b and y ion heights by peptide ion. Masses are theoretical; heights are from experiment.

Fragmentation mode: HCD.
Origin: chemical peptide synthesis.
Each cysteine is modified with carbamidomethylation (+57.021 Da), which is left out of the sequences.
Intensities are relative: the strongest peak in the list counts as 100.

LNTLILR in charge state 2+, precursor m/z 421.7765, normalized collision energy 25
175.119 : 11 = y1+
228.134 : 47 = b2+
257.689 : 3 = y4++
288.203 : 19 = y2+
308.213 : 2 = y5++
329.182 : 13 = b3+
401.287 : 63 = y3+
442.266 : 2 = b4+
514.371 : 38 = y4+
615.419 : 100 = y5+
729.462 : 39 = y6+

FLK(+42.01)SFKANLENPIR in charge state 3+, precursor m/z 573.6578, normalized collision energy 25
175.119 : 9 = y1+
193.132 : 10 = y3++
261.160 : 19 = b2+
288.203 : 3 = y2+
371.216 : 4 = y6++
385.256 : 38 = y3+
397.234 : 34 = b6++
428.238 : 4 = y7++
432.753 : 17 = b7++
489.774 : 35 = b8++
499.299 : 84 = y4+
546.316 : 58 = b9++
610.837 : 5 = b10++
628.341 : 100 = y5+
667.859 : 4 = b11++
729.907 : 43 = y12++
741.425 : 38 = y6+
786.449 : 10 = y13++
793.461 : 22 = b6+
855.468 : 36 = y7+
864.498 : 21 = b7+
926.505 : 21 = y8+
978.541 : 31 = b8+
1091.625 : 4 = b9+

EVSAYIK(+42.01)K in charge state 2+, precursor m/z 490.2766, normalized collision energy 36
147.113 : 13 = y1+
229.118 : 8 = b2+
297.186 : 3 = y4++
317.218 : 100 = y2+
430.302 : 35 = y3+
593.366 : 39 = y4+
664.403 : 13 = y5+
751.435 : 29 = y6+

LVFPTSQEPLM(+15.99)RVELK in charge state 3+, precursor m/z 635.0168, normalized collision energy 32
147.113 : 12 = y1+
213.160 : 100 = b2+
260.197 : 28 = y2+
360.228 : 7 = b3+
389.239 : 4 = y3+
488.308 : 2 = y4+
501.294 : 11 = y8++
565.816 : 4 = y9++
629.845 : 5 = y10++
644.409 : 4 = y5+
673.361 : 27 = y11++
708.371 : 3 = b12++
723.885 : 37 = y12++
772.411 : 97 = y13++
773.419 : 17 = b7+
791.444 : 3 = y6+
845.945 : 52 = y14++
895.479 : 3 = y15++
1001.581 : 19 = y8+
1130.624 : 5 = y9+
1258.682 : 2 = y10+
1345.714 : 3 = y11+
1446.762 : 3 = y12+

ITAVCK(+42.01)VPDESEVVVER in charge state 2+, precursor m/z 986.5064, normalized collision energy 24
175.119 : 2 = y1+
286.176 : 3 = b3+
304.162 : 2 = y2+
385.245 : 5 = b4+
403.230 : 5 = y3+
502.298 : 4 = y4+
545.275 : 2 = b5+
601.367 : 2 = y5+
715.381 : 13 = b6+
794.388 : 7 = y13++
814.449 : 24 = b7+
817.441 : 2 = y7+
843.922 : 2 = y14++
879.441 : 1 = y15++
946.484 : 3 = y8+
1158.564 : 100 = y10+
1257.632 : 15 = y11+
1427.738 : 7 = y12+
1587.768 : 8 = y13+

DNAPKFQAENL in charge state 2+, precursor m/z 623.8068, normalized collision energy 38
132.102 : 13 = y1+
230.077 : 100 = b2+
246.145 : 18 = y2+
301.114 : 16 = b3+
398.167 : 3 = b4+
401.198 : 1 = b7++
526.262 : 1 = b5+
673.330 : 11 = b6+
801.389 : 5 = b7+
872.426 : 3 = b8+
946.499 : 4 = y8+
1001.469 : 1 = b9+

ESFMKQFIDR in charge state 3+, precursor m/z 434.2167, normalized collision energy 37
175.119 : 100 = y1+
202.119 : 2 = y3++
217.082 : 2 = b2+
275.653 : 2 = y4++
290.146 : 56 = y2+
364.150 : 1 = b3+
403.230 : 57 = y3+
403.730 : 9 = y6++
469.250 : 2 = y7++
550.298 : 66 = y4+
678.357 : 56 = y5+
806.452 : 22 = y6+
937.492 : 7 = y7+

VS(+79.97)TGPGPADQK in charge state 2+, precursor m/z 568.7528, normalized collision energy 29
147.113 : 25 = y1+
267.074 : 17 = b2+
275.171 : 64 = y2+
356.685 : 77 = y7++
385.196 : 47 = y8++
390.198 : 21 = y3+
425.143 : 5 = b4+
435.719 : 5 = y9++
461.235 : 19 = y4+
558.288 : 46 = y5+
615.310 : 27 = y6+
712.362 : 100 = y7+
769.384 : 90 = y8+
870.432 : 32 = y9+
1037.430 : 10 = y10+

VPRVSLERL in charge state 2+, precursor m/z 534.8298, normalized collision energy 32
132.102 : 18 = y1+
197.128 : 8 = b2+
288.203 : 43 = y2+
353.230 : 26 = b3+
391.232 : 8 = b7++
436.769 : 26 = y7++
469.283 : 100 = b8++
485.296 : 52 = y8++
539.330 : 10 = b5+
617.362 : 34 = y5+
652.414 : 32 = b6+
716.430 : 62 = y6+
781.457 : 83 = b7+

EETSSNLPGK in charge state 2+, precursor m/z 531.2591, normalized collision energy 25
147.113 : 5 = y1+
204.134 : 9 = y2+
259.092 : 19 = b2+
301.187 : 100 = y3+
351.693 : 2 = y7++
360.140 : 3 = b3+
402.217 : 23 = y8++
414.271 : 14 = y4+
528.314 : 14 = y5+
615.346 : 29 = y6+
702.378 : 34 = y7+
761.331 : 4 = b7+
803.426 : 49 = y8+

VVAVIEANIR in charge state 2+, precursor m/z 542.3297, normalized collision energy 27
175.119 : 2 = y1+
199.144 : 48 = b2+
270.181 : 46 = b3+
288.203 : 1 = y2+
358.208 : 7 = y6++
369.250 : 15 = b4+
402.246 : 3 = y3+
407.743 : 2 = y7++
443.261 : 2 = y8++
473.283 : 14 = y4+
482.334 : 2 = b5+
602.326 : 36 = y5+
715.410 : 73 = y6+
814.478 : 29 = y7+
885.515 : 100 = y8+
984.584 : 3 = y9+

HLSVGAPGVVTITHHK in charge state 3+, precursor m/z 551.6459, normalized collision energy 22
251.150 : 54 = b2+
284.172 : 8 = y2+
409.730 : 23 = b9++
418.243 : 23 = y7++
459.264 : 8 = b10++
509.788 : 15 = b11++
522.278 : 15 = y4+
544.814 : 31 = y10++
565.309 : 23 = b6+
608.844 : 8 = y12++
635.362 : 15 = y5+
658.378 : 15 = y13++
701.894 : 100 = y14++
719.383 : 23 = b8+
736.410 : 38 = y6+
753.912 : 8 = b15++
758.436 : 15 = y15++
818.452 : 31 = b9+
835.478 : 23 = y7+
917.520 : 8 = b10+

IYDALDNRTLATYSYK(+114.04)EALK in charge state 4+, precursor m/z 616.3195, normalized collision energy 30
147.113 : 41 = y1+
260.197 : 16 = y2+
277.155 : 44 = b2+
331.234 : 17 = y3+
392.182 : 21 = b3+
406.212 : 3 = y9+++
433.243 : 19 = y6++
460.277 : 29 = y4+
463.219 : 9 = b4+
476.759 : 22 = y7++
501.268 : 3 = y12+++
531.764 : 8 = b9++
553.302 : 3 = y13+++
558.290 : 26 = y8++
588.306 : 7 = b10++
591.316 : 6 = y14+++
608.814 : 18 = y9++
623.825 : 5 = b11++
644.333 : 7 = y10++
667.353 : 10 = y16+++
674.349 : 9 = b12++
691.032 : 9 = y17+++
702.414 : 60 = y5+
729.374 : 26 = y18+++
783.729 : 18 = y19+++
829.449 : 4 = y13++
865.478 : 57 = y6+
886.471 : 22 = y14++
943.984 : 50 = y15++
952.510 : 100 = y7+
1000.526 : 30 = y16++
1036.045 : 35 = y17++
1062.521 : 7 = b9+
1093.558 : 15 = y18++
1115.573 : 28 = y8+
1216.621 : 23 = y9+
1287.658 : 10 = y10+